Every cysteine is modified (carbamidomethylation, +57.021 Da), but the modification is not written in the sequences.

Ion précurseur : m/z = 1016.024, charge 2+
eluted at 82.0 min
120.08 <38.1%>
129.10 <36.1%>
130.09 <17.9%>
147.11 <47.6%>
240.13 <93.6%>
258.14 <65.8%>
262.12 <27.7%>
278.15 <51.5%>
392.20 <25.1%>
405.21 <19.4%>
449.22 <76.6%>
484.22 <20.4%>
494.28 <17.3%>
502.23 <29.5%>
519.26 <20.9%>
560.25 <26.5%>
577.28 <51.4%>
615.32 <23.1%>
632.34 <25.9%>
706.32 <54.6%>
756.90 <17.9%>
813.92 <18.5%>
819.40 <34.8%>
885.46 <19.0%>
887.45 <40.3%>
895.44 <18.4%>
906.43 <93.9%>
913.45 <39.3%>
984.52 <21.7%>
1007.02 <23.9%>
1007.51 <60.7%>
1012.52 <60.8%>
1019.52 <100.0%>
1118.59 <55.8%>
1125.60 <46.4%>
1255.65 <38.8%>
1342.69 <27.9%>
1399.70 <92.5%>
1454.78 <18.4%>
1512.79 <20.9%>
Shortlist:
  GSIFNLGSHVLSLEQGNMK | confident
PTMs: none
Share of listed intensity explained: 95%
Observed mass: 2030.033 Da
Residues the ladder does not order: G1-I3
Marked peaks:
147.11 → y1
278.15 → y2
392.20 → y3
449.22 → y4
577.28 → y5
706.32 → y6
819.40 → y7
906.43 → y8
1019.52 → y9
1118.59 → y10
1255.65 → y11
1342.69 → y12
1399.70 → y13
1512.79 → y14
756.90 → y14++
813.92 → y15++
887.45 → y16++
258.14 → b3
405.21 → b4
519.26 → b5
632.34 → b6
913.45 → b9
1012.52 → b10
1125.60 → b11
129.10 → y1-H2O
130.09 → y1-NH3
560.25 → y5-NH3
240.13 → b3-H2O
502.23 → b5-NH3
615.32 → b6-NH3
895.44 → b9-H2O
885.46 → a9
1007.02 → precursor-H2O++
1007.51 → precursor-NH3++
262.12 → internal-FN
120.08 → immonium F

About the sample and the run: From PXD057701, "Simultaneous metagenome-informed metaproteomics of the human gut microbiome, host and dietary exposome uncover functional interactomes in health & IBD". The study covers Homo sapiens and Mus musculus. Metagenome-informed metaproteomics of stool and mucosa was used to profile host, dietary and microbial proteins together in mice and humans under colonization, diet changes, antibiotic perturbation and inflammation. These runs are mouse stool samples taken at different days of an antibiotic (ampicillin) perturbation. The proteins underwent trypsin digestion. Fragmented by HCD.